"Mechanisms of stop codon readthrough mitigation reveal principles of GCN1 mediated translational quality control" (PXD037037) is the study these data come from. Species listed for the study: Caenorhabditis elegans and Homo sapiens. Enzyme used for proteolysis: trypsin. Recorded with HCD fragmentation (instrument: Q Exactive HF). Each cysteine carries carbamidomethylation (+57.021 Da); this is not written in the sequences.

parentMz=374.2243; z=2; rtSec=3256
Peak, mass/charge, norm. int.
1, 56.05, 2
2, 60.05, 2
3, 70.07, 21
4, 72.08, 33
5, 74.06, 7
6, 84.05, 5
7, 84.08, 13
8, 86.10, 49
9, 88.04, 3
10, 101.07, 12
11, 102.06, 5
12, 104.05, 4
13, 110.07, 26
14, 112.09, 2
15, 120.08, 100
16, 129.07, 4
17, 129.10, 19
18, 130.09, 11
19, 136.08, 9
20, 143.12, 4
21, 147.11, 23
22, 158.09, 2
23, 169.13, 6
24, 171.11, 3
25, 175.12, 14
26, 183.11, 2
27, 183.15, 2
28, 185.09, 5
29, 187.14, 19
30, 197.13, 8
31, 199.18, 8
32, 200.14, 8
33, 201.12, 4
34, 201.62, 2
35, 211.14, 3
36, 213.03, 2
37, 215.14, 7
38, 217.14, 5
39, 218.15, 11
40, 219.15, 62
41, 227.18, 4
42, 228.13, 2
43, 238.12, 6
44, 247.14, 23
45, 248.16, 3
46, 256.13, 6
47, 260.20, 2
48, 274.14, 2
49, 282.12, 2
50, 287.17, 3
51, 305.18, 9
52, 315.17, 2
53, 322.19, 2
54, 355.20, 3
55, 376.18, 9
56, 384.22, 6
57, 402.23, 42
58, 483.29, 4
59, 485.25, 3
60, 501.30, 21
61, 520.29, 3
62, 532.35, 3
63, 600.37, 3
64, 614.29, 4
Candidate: FVVPSAK 99%
Elemental formula: C36H58N8O9; Calculated mass: 746.4327 Da; Precursor mass error: +1.8 ppm; Matched intensity: 65%; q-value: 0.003; Protein: Serine/threonine-protein phosphatase 2A regulatory subunit sur-6 (sur-6, G5EDR3); Protein positions: 435-441; Taxon: Caenorhabditis elegans; Precursor neutral mass: 746.434 Da; Order taken from the database: none
Ion assignments: 60.05 immonium S, 70.07 immonium P, 72.08 immonium V, 84.08 immonium K-NH3, 120.08 immonium F, 129.10 y1-H2O, 130.09 y1-NH3, 147.11 y1, 169.13 internal VP-CO, 185.09 internal PS, 197.13 internal VP, 200.14 y2-H2O, 201.12 y2-NH3, 201.62 y4++, 218.15 y2, 219.15 a2, 238.12 internal PSA-H2O, 247.14 b2, 256.13 internal PSA, 287.17 y3-H2O, 305.18 y3, 355.20 internal VPSA, 384.22 y4-H2O, 402.23 y4, 483.29 y5-H2O, 501.30 y5, 600.37 y6